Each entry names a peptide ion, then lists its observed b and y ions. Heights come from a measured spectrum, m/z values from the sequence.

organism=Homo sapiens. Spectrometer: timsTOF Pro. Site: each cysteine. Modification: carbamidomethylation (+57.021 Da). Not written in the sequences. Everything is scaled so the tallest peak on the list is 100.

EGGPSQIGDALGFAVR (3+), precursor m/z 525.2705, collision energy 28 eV
345.224 17 y3
428.178 76 b5
492.293 52 y4
549.314 47 y5
556.236 68 b6
662.398 56 y6
726.342 34 b8
733.436 47 y7
848.462 100 y8
912.406 34 b10
1082.511 32 b12

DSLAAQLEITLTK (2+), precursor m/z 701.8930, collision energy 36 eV
316.150 100 b3
361.245 35 y3
387.187 67 b4
458.225 55 b5
462.292 55 y4
575.376 35 y5
586.283 55 b6
699.367 71 b7
704.419 54 y6
817.503 8 y7
945.562 99 y8
1016.599 94 y9
1087.636 73 y10

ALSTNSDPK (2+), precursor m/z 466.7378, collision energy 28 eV
446.225 52 y4
560.267 96 y5
661.315 67 y6
748.347 100 y7
861.431 29 y8

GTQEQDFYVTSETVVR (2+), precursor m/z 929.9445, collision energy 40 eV
659.263 52 b6
690.378 39 y6
791.426 42 y7
806.332 77 b7
890.494 100 y8
969.395 66 b8
1053.557 66 y9
1068.463 46 b9
1169.511 14 b10
1200.626 14 y10
1256.543 37 b11

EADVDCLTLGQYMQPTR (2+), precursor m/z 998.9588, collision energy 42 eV
373.219 71 y3
415.182 50 b4
501.278 100 y4
530.209 84 b5
795.382 31 y6
904.372 54 b8
923.440 67 y7
980.462 45 y8
1017.456 69 b9

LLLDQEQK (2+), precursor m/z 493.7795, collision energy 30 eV
227.175 23 b2
275.171 2 y2
404.214 23 y3
455.286 18 b4
532.273 47 y4
583.345 11 b5
647.299 70 y5
760.384 100 y6
873.468 54 y7